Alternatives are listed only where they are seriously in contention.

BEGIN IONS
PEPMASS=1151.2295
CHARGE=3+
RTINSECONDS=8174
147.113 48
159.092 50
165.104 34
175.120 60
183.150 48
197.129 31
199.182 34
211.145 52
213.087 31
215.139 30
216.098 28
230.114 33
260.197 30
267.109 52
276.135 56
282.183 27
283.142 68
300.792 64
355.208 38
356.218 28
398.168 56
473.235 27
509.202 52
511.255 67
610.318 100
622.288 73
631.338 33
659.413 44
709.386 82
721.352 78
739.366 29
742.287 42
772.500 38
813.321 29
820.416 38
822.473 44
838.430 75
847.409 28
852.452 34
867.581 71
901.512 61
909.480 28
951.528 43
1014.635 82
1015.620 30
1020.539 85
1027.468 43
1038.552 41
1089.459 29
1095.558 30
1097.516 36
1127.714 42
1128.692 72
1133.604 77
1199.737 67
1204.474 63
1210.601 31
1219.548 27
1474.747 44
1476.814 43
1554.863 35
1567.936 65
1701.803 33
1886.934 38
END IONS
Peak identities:
147.11 → y1
159.09 → imm W
260.20 → y2
267.11 → b2
356.22 → int(LIE)
398.17 → b7-H2O++
473.24 → int(NKTE)
659.41 → y6
742.29 → b6
772.50 → y7
813.32 → b7
901.51 → y16-H2O++
1014.64 → y9
1089.46 → b18++
1127.71 → y10
1204.47 → b10
1219.55 → b20++
1476.81 → y13
Sequence: HEEM(ox)AQAFEDWNKTELDSFLIEITANILK
Confidence: highly likely
Modifications: oxidation on M4 | Mass error: +0.4 ppm | Share of listed intensity explained: 26% | Order not fixed by the main ion series: H1-E2, E3-Q6, F8-D10, W11-L16, D17-S18, I21-E22, T24-I27

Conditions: Taxonomy: Rattus norvegicus. Experimental condition: strain: Sprague-Dawley; material: liver; treatment: disulfiram; dose: 100 mg/kg body weight; medium: standard diet; time: 12 weeks. Protein cleavage by trypsin. Acquisition details: instrument Q Exactive, fragmentation HCD.